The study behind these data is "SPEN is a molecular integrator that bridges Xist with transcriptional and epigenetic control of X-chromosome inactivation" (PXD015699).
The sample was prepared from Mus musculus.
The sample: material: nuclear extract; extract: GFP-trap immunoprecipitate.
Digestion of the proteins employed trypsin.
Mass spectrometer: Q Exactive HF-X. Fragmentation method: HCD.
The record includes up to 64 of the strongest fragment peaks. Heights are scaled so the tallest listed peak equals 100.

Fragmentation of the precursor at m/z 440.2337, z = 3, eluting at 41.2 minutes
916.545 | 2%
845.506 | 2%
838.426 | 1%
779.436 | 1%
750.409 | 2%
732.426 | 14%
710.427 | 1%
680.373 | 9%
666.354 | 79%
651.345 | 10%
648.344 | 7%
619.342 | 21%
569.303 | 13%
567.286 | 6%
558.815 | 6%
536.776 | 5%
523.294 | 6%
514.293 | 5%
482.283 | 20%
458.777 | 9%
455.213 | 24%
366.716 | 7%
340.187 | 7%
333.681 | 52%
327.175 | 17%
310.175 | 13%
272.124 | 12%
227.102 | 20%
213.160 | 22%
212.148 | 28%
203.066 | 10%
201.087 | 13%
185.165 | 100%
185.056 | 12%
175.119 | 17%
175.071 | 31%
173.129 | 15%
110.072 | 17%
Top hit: DSAEAIIHGLHR
How sure: near certain, 99%
Theoretical neutral mass: 1317.6789 Da
Cleavages seen: 8 of 11
Protein match: Telomeric repeat-binding factor 1 (Terf1, P70371)
Residues: 90-101
Observed mass: 1317.679 Da
Order taken from the database: D1-S2, G9-H11
Fragment assignments: {"175.119": "y1", "482.283": "y4", "619.342": "y5", "310.175": "y5 2+", "732.426": "y6", "366.716": "y6 2+", "845.506": "y7", "916.545": "y8", "458.777": "y8 2+", "523.294": "y9 2+", "558.815": "y10 2+", "203.066": "b2", "514.293": "y9-H2O 2+", "185.056": "b2-H2O", "175.071": "a2", "272.124": "int(AEA)", "110.072": "imm(H)"}